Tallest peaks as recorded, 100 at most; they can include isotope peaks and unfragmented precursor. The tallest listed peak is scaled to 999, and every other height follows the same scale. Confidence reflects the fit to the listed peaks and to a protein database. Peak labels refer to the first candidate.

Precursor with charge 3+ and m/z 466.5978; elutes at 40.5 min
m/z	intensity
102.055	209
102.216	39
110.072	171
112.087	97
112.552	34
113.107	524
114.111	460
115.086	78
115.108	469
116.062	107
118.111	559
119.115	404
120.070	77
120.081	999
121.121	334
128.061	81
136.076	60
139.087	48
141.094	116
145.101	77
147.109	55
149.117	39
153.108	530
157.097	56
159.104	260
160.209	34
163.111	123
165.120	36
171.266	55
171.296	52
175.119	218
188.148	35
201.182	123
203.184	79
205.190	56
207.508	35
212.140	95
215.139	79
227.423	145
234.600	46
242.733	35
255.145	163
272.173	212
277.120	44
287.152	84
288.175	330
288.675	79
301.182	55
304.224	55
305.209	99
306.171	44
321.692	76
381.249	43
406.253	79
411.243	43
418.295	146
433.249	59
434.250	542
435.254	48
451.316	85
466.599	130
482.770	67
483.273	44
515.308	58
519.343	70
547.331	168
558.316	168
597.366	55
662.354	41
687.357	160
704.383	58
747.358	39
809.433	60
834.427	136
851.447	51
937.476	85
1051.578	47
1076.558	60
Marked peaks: 118.111 (tag reporter), 434.250 (b1+), 113.107 (tag reporter), 115.108 (tag reporter), 114.111 (tag reporter), 119.115 (tag reporter), 121.121 (tag reporter), 288.175 (y4++), 175.119 (y1+), 272.173 (y2+), 102.055 (immonium E), 558.316 (y4-NH3+), 547.331 (b2+), 255.145 (y2-NH3+), 687.357 (y5-NH3+), 834.427 (y6-NH3+), 466.599 (parent+++), 112.087 (immonium R-NH3), 406.253 (a1+), 288.675 (y4++ isotope), 519.343 (a2+), 482.770 (y7++), 704.383 (y5+), 851.447 (y6+), 435.254 (b1+ isotope), 483.273 (y7++ isotope), 411.243 (y3-NH3+)
Candidate peptides: {"[iTRAQ8plex]-ELFEFRPR": "confident, 99%"}
Modifications: an iTRAQ 8-plex tag on the N-terminus; Chemical formula: C58[13C]7H100N17[15N]O16; Theoretical neutral mass: 1396.7770 Da; Backbone bonds with an ion: 6 of 7; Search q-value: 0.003; Source protein: Insulin receptor substrate 2 (IRS2, A0A452DMK6); Order not shown by the fragments: F5-R6

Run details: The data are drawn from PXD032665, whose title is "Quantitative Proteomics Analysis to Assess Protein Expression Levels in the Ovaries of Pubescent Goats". Source species: Capra hircus. The sample: strain: Anhui white goat; material: ovary; itraq mix: prepubertal and pubertal ovaries. Proteolysis: trypsin. Mass spectrometer: Q Exactive HF.